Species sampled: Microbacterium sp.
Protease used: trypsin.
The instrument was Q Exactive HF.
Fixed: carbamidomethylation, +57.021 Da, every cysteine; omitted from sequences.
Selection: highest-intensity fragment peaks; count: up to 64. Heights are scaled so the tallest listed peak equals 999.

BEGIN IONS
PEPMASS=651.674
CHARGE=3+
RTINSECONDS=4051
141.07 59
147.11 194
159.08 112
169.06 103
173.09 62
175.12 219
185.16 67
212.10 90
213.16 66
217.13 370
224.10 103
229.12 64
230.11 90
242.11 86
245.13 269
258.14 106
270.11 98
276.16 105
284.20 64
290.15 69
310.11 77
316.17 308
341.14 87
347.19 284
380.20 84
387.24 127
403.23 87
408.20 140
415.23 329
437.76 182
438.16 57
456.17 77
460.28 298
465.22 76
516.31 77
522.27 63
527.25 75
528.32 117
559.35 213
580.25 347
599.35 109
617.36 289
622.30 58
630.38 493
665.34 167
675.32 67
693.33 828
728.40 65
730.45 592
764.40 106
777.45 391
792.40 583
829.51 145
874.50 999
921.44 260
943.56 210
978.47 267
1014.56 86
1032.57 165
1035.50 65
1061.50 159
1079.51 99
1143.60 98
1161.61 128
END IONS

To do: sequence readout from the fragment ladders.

The 3+ precursor ion, m/z 651.674, has neutral mass 1952.000 Da.

y series, C-terminal end first, starting from the mass of water plus a proton (19.018):
y1 147.11: +128.09 = K
y2 276.16: +129.05 = E
y3 347.19: +71.03 = A
y4 460.28: +113.09 = L/I
y5 559.35: +99.07 = V
y6 630.38: +71.03 = A
y7 777.45: +147.07 = F
y8 874.50: +97.05 = P
y10 1032.57: +158.07 = a gap consistent with A + S, or G + T
y11 1161.61: +129.04 = E
From the last y ion to the whole peptide (MH+): 791.40 = residues left unassigned

b ions in order from the N-terminus, measured from a proton (1.007):
b(n) 408.20: +407.19 = residues left unassigned
b(n) 465.22: +57.02 = G
b(n) 580.25: +115.03 = D
b(n) 693.33: +113.08 = L/I
b(n) 792.40: +99.07 = V
b(n) 921.44: +129.04 = E
b(n) 978.47: +57.03 = G
b(n) 1079.51: +101.04 = T

So far the sequence reads <407.19>GDLVEGTPFAVLAEK, with masses in place of the unread parts. Leu and Ile weigh the same, so both are written L.

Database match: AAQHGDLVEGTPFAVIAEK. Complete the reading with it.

Gap 407.19 -> AAQH (407.192)
Peptide mass: 1952.000 Da (calculated).

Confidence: almost certain, 99%
Peak identities: y1 (147.11); y2 (276.16); y3 (347.19); y4 (460.28); y5 (559.35); y6 (630.38); y7 (777.45); y8 (874.50); y8 2+ (437.76); y10 (1032.57); y11 (1161.61); b4 (408.20); b5 (465.22); b6 (580.25); b7 (693.33); b8 (792.40); b9 (921.44); b10 (978.47); b11 (1079.51); y2-H2O (258.14); y10-H2O (1014.56); y11-H2O (1143.60); y15-H2O 2+ (764.40); b7-H2O (675.32); b11-H2O (1061.50); a4 (380.20); a7 (665.34); internal GT-H2O (141.07); internal GT (159.08); internal LV-CO (185.16); internal LV (213.16); internal PF-CO (217.13); internal DL (229.12); internal PF (245.13); internal AVI (284.20); internal HGD (310.11); internal PFA (316.17); internal PFAV (415.23); internal PFAVI (528.32); internal PFAVIA (599.35)